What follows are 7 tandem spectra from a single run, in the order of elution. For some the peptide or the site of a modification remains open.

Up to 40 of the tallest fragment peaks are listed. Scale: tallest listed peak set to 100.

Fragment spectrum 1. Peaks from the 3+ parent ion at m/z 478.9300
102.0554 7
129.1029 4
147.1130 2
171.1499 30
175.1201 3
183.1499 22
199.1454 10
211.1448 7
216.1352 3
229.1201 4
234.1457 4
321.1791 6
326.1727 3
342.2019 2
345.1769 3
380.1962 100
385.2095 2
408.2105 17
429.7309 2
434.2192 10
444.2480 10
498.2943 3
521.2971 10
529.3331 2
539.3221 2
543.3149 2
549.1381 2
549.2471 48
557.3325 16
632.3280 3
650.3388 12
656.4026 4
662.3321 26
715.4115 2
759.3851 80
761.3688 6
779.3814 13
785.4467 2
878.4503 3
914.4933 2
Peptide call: SKEVIVEEISSSK 99%
Explained intensity: 27%; Backbone bonds with an ion: 11 of 12; Neutral mass: 1433.768 Da
Marked peaks:
408.2105	y4
557.3325	b5
779.3814	y7
650.3388	y6
521.2971	y5
444.2480	b4
102.0554	immonium E
761.3688	y7-H2O
321.1791	y3
234.1457	y2
656.4026	b6
129.1029	y1-H2O
632.3280	y6-H2O
878.4503	y8
216.1352	b2
345.1769	b3
529.3331	a5
147.1130	y1
785.4467	b7
342.2019	internal EVI
539.3221	b5-H2O
914.4933	b8
Probably mixed in: VVPIDMQR (2+, m/z 479.27): y1 175.1201, b2 199.1454, y3 434.2192, y4 549.2471, y5 662.3321, y6 759.3851

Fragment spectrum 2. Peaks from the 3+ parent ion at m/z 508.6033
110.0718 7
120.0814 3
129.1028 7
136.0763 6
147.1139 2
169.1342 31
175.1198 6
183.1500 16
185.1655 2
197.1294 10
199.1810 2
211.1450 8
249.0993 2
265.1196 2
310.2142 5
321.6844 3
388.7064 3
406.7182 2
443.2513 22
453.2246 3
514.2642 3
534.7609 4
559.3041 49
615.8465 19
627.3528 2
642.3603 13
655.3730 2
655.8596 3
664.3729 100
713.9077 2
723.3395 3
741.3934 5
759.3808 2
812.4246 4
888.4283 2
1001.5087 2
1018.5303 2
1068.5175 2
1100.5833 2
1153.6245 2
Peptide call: unidentified
Neutral mass: 1522.788 Da

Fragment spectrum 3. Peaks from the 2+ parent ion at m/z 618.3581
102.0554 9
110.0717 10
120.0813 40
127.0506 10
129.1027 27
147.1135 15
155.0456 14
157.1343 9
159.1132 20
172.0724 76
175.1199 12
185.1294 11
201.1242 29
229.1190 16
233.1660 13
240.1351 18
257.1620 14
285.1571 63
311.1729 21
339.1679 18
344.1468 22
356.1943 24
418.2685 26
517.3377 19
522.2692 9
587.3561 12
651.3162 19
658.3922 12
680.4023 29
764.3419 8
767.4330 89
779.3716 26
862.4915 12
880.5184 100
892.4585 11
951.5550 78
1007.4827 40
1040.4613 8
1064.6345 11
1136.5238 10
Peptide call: GNLALSYVGTLK 99%
Explained intensity: 64%; Backbone bonds with an ion: 8 of 11; Neutral mass: 1234.702 Da
Marked peaks:
880.5184	y8
767.4330	y7
951.5550	y9
172.0724	b2
285.1571	b3
680.4023	y6
201.1242	internal LS
129.1027	y1-H2O
418.2685	y4
356.1943	b4
517.3377	y5
339.1679	b4-NH3
147.1135	y1
257.1620	a3
155.0456	b2-NH3
185.1294	internal LA
1064.6345	y10
157.1343	internal LA-CO

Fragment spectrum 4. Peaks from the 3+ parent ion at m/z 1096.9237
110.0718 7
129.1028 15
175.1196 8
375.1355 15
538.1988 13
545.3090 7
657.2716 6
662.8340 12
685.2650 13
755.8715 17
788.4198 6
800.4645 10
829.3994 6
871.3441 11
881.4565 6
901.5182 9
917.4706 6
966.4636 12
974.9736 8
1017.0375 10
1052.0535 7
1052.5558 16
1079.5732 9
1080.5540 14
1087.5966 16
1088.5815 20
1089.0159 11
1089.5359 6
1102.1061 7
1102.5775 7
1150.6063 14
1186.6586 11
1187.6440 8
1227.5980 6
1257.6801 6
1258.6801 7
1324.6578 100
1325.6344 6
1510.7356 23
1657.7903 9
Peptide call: GKGENVMHLLAPSTEPVTGLAVWTGAGVNIAKA 90%
Explained intensity: 25%; Backbone bonds with an ion: 8 of 32; Neutral mass: 3287.749 Da
Marked peaks:
1087.5966	y11
1052.5558	b21 2+ isotope
1150.6063	b11
966.4636	b9
1186.6586	y12
800.4645	y9
1079.5732	b10
901.5182	y10
1052.0535	b21 2+
110.0718	immonium H
1258.6801	y13 isotope
1257.6801	y13

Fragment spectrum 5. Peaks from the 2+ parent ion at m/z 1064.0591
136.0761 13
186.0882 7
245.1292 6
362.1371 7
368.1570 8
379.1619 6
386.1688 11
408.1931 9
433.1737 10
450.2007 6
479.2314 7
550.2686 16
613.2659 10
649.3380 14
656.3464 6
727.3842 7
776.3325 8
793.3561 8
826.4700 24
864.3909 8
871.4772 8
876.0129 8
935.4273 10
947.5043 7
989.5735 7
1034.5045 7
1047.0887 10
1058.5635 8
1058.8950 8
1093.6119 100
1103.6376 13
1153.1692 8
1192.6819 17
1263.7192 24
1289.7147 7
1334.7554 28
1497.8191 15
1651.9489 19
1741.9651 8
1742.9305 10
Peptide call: EAANPFYAAVPGIVASYMKK 90%
Explained intensity: 67%; Backbone bonds with an ion: 8 of 19; Neutral mass: 2126.104 Da
Marked peaks:
1093.6119	y10
1334.7554	y13
1263.7192	y12
1192.6819	y11
550.2686	internal PFYAA
1497.8191	y14
649.3380	internal PFYAAV
136.0761	immonium Y
386.1688	b4
613.2659	b6-NH3
935.4273	b9
408.1931	internal PFY
864.3909	b8
871.4772	y16 2+
793.3561	b7
368.1570	b4-H2O
776.3325	b7-NH3
479.2314	internal PFYA
186.0882	internal AN
727.3842	y6
1034.5045	b10
245.1292	internal PF
656.3464	y5

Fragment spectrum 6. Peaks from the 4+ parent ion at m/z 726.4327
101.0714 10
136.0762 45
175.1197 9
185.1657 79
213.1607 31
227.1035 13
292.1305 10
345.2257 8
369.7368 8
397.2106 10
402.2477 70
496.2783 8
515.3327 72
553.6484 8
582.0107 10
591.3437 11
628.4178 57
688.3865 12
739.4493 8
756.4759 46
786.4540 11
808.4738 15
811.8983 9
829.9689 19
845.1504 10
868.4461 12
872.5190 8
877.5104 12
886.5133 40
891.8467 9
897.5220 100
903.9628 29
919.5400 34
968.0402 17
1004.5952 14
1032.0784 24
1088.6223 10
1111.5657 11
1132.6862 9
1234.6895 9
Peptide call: LVPEGIVGRVPVKGPVADSLYQLIGGLR 90%
Explained intensity: 67%; Backbone bonds with an ion: 10 of 27; Neutral mass: 2901.702 Da
Marked peaks:
897.5220	y26 3+
185.1657	a2
515.3327	y5
402.2477	y4
628.4178	y6
756.4759	y7
136.0762	immonium Y
919.5400	y8
213.1607	b2
227.1035	internal PE
292.1305	internal YQ
397.2106	internal PEGI
101.0714	immonium Q
1234.6895	y11
175.1197	y1
345.2257	y3
496.2783	b5
739.4493	y7-NH3

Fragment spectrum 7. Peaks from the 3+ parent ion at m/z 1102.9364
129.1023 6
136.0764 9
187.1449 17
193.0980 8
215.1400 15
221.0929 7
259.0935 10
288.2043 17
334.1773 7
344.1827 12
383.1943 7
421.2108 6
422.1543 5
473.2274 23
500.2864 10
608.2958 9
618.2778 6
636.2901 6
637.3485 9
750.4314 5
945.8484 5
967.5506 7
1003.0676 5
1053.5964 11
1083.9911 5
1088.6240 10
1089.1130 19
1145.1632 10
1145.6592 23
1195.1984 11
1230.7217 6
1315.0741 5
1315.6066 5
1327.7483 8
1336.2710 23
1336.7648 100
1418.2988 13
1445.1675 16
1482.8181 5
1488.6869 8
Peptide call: TLEEYPDAVIATAGTVGTVIANKLEIHPDIR 90%
Explained intensity: 45%; Backbone bonds with an ion: 10 of 30; Neutral mass: 3305.787 Da
Marked peaks:
1336.2710	y26 2+
473.2274	b4
1145.6592	y22 2+ isotope
187.1449	a2
288.2043	y2
215.1400	b2
344.1827	b3
500.2864	y4
1145.1632	y22 2+
1088.6240	y21 2+
136.0764	immonium Y
608.2958	a5
637.3485	y5
1327.7483	y26-NH3 2+
383.1943	internal PDAV
636.2901	b5
618.2778	b5-H2O
750.4314	y6

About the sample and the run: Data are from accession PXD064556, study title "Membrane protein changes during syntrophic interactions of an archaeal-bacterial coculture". The study's record names Nitratidesulfovibrio vulgaris str. Hildenborough and Methanococcus maripaludis S2. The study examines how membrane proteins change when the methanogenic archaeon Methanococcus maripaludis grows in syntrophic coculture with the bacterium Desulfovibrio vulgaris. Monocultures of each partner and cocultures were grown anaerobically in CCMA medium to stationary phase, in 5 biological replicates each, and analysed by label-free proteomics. Experimental condition: material: whole cells; medium: CCMA medium, anaerobic, 37 °C; time: stationary phase. Digestion protease: trypsin. The measurements used Orbitrap Exploris 480 as the mass spectrometer and HCD for fragmentation.